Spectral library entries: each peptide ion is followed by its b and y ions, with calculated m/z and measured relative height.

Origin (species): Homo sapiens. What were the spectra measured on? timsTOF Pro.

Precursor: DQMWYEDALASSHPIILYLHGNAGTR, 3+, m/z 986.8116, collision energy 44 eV
244.093	67	b2
375.133	82	b3
561.213	68	b4
575.290	32	y6
712.349	28	y7
712.904	51	y13^2
724.276	63	b5
824.950	53	y15^2
825.433	64	y8
853.319	25	b6
868.466	76	y16^2
903.984	40	y17^2
960.526	45	y18^2
985.969	37	b17^2
988.496	40	y9
996.045	64	y19^2
1053.558	50	y20^2
1101.580	23	y10
1118.079	85	y21^2
1152.467	16	b9
1199.611	56	y22^2
1214.664	36	y11
1223.504	46	b10
1292.651	100	y23^2
1358.171	55	y24^2
1424.801	49	y13

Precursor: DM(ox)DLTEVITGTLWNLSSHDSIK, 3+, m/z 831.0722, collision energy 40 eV
263.070	69	b2
378.097	100	b3
462.256	21	y4
491.181	45	b4
592.228	24	b5
593.796	49	y10^2
599.315	40	y5
686.347	32	y6
700.862	85	y12^2
721.271	20	b6
773.379	35	y7
779.897	49	y14^2
820.339	27	b7
836.439	59	y15^2
885.973	33	y16^2
886.463	30	y8
933.423	36	b8
950.494	87	y17^2
1000.506	55	y9
1001.018	72	y18^2
1057.560	23	y19^2
1115.073	44	y20^2
1186.585	28	y10
1188.591	18	y21^2
1192.540	36	b11
1400.717	61	y12
1457.738	4	y13

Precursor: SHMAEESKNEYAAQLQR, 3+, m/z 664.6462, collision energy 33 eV
303.178	97	y2
356.139	91	b3
416.262	49	y3
556.218	87	b5
572.240	100	b10^2
615.357	73	y5
686.394	54	y6
772.293	58	b7
818.900	85	y14^2
849.458	50	y7
884.420	89	y15^2
900.388	51	b8
978.500	76	y8
1307.670	53	y11

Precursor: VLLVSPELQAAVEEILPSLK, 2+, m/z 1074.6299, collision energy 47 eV
213.160	39	b2
326.244	58	b3
425.312	41	b4
444.282	79	y4
512.344	26	b5
557.366	37	y5
609.397	26	b6
670.450	24	y6
799.492	29	y7
851.524	30	b8
928.535	36	y8
979.582	22	b9
1027.603	10	y9
1050.619	10	b10
1098.641	39	y10
1169.678	100	y11
1297.736	26	y12
1636.916	17	y15

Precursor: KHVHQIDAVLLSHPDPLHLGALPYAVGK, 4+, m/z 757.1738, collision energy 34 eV
303.203	29	y3
374.240	52	y4
465.251	94	b8^2
514.785	100	b9^2
571.327	72	b10^2
627.870	83	b11^2
630.347	28	b5
634.356	51	y6
668.393	66	y13^2
725.906	69	y14^2
739.915	97	b13^2
743.431	64	b6
747.440	46	y7
774.433	58	y15^2
818.477	55	y8
842.962	66	y16^2
845.955	76	b15^2
875.499	49	y9
886.478	46	y17^2
894.481	65	b16^2
929.495	30	b8
943.020	87	y18^2
951.023	63	b17^2
988.583	31	y10
999.562	78	y19^2
1028.564	30	b9
1125.641	51	y11
1141.648	30	b10
1198.670	79	y23^2
1326.724	56	b24^2
1341.764	40	b12

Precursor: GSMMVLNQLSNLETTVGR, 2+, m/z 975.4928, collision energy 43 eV
232.140	100	y2
331.209	78	y3
407.142	56	b4
533.304	35	y5
733.337	75	b7
889.474	90	y8
974.480	58	b9
976.506	24	y9
1089.590	47	y10
1217.648	25	y11
1331.691	27	y12